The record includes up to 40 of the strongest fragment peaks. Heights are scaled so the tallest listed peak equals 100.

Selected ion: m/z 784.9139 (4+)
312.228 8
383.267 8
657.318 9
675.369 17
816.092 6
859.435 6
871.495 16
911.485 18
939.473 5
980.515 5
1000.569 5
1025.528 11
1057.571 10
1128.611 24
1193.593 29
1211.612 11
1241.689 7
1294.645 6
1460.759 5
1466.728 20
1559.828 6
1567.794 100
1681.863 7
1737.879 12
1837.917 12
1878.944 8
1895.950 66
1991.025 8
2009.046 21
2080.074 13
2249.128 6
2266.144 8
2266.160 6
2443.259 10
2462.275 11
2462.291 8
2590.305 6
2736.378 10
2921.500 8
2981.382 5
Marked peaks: 1193.593 y10, 1294.645 y11, 1466.728 y13, 1737.879 y15, 1895.950 y17, 2009.046 y18, 2080.074 y19, 2266.144 y20, 2462.275 y22, 312.228 b3, 383.267 b4, 675.369 b6, 871.495 b8, 1057.571 b9, 1128.611 b10, 1241.689 b11, 939.473 y17-18(2+), 1991.025 y18-18, 2249.128 y20-17, 2736.378 y24-18, 2921.500 y26-17, 1460.759 y26-18(2+)
Interpretation: VVLAYEPVWAIGTGK(+86.04)TATPQQAQEVHEK (35%)
Neutral mass: 3135.626 Da

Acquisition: Species of origin: Mus musculus. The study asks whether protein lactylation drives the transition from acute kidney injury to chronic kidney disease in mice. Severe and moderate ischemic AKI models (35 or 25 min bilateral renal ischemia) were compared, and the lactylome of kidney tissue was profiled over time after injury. Sample conditions: material: kidney. Proteolysis: trypsin. For these measurements the instrument was timsTOF Pro. Peaks come from MaxQuant's processed lists, in which most multiply charged fragments are given as 1+.